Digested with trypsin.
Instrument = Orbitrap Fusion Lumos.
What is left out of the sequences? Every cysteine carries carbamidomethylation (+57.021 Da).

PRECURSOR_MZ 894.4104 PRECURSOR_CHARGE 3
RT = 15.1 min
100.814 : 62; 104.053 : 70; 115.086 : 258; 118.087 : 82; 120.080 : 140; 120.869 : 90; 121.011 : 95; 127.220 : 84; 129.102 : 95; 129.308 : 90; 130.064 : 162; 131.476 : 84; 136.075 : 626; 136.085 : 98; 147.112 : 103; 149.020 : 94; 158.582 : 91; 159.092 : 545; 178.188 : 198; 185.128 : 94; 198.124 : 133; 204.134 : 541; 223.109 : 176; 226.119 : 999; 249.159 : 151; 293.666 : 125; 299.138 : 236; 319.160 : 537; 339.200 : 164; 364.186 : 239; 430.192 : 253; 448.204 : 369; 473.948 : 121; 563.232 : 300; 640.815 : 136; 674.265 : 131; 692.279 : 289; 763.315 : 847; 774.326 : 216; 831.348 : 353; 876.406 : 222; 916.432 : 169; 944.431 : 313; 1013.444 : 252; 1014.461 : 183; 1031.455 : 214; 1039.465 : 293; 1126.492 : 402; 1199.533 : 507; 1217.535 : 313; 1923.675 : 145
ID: YYFYHGLSWPQLSYIAEDEDGK [high, 99%]
Theoretical neutral mass: 2680.2122 Da
Mass error: -1.0 ppm
Intensity explained: 81%
Cleavages seen: 15 of 21
Measured neutral mass: 2680.209 Da
Order taken from the database: Y1-H5, P10-L12
Annotation: 120.080: imm(F), 129.102: y1-18, 136.075: imm(Y), 147.112: y1, 159.092: imm(W), 185.128: int. IA, 198.124: int. PQ-28, 204.134: y2, 226.119: int. PQ, 299.138: a2, 319.160: y3, 339.200: int. PQL, 364.186: int. LSY, 430.192: y4-18, 448.204: y4, 563.232: y5, 674.265: y6-18, 692.279: y6, 763.315: y7, 774.326: b5, 831.348: b6, 876.406: y8, 916.432: a7, 944.431: b7, 1013.444: b8-18, 1014.461: y18-17^2, 1031.455: b8, 1039.465: y9, 1126.492: y10, 1199.533: b9-18, 1217.535: b9